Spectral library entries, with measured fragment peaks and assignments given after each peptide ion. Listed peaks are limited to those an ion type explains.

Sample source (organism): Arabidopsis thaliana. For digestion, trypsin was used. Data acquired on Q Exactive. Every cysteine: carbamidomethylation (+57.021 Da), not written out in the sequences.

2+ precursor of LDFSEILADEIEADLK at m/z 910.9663
1445.74(380) (y13+)
1358.72(270) (y12+)
1229.67(380) (y11+)
1116.58(999) (y10+)
1003.50(599) (y9+)
932.46(334) (y8+)
705.36(74) (b6+)
688.40(88) (y6+)
592.26(145) (b5+)
575.31(126) (y5+)
Confidence in the match: 0.99

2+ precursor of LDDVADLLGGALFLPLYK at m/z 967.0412
1490.87(290) (y14+)
1419.84(307) (y13+)
1191.72(589) (y11+)
1078.63(999) (y10+)
1021.62(217) (y9+)
780.47(126) (y6+)
742.37(138) (b7+)
633.40(181) (y5+)
629.28(195) (b6+)
611.27(72) (b6-H2O+)
601.29(35) (a6+)
520.32(824) (y4+)
Confidence in the match: 0.99